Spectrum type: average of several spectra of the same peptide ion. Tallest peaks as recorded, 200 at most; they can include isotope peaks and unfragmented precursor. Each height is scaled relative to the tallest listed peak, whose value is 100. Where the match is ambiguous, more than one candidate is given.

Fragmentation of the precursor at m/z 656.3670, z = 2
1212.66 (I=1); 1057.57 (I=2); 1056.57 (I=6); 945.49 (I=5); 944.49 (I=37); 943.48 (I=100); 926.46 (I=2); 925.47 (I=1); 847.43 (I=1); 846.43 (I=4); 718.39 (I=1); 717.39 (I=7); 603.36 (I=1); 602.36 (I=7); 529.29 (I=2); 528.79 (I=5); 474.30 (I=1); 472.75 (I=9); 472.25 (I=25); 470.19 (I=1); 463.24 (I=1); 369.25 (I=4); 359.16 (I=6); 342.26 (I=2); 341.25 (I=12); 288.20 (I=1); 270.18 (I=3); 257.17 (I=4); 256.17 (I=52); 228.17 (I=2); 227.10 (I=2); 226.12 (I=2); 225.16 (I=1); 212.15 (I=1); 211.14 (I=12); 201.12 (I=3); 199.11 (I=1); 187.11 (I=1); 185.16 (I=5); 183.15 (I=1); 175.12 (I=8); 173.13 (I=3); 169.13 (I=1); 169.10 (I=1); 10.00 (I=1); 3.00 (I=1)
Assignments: [(175.12, "y1+"), (288.20, "y2+"), (474.30, "y4+"), (602.36, "y5+"), (717.39, "y6+"), (846.43, "y7+"), (943.48, "y8+"), (472.25, "y8++"), (1056.57, "y9+"), (528.79, "y9++"), (1212.66, "y11+"), (256.17, "b3+"), (369.25, "b4+"), (926.46, "y8-NH3+"), (463.24, "y8-H2O++"), (228.17, "a3+"), (341.25, "a4+"), (169.10, "int SV-H2O"), (183.15, "int IP-CO"), (187.11, "int SV"), (199.11, "int PE-CO"), (211.14, "int IP"), (227.10, "int PE"), (270.18, "int GVI"), (470.19, "int PEDQ"), (212.15, "int IP isotope"), (257.17, "b3+ isotope"), (342.26, "a4+ isotope"), (472.75, "y8++ isotope"), (529.29, "y9++ isotope"), (603.36, "y5+ isotope"), (718.39, "y6+ isotope"), (847.43, "y7+ isotope"), (944.49, "y8+ isotope"), (945.49, "y8+ 2nd isotope"), (1057.57, "y9+ isotope")]
Proposed peptide: VGVIPEDQSVLR
Match probability: 99%
Calculated mass: 1310.7194 Da | Protein match: Septum site-determining protein MinD (minD, P0AEZ3) | Organism: Escherichia coli | Residues whose order the peaks leave open: G2-V3, S9-V10

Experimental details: The sample originates from Escherichia coli. The technique used to fragment the peptides was HCD.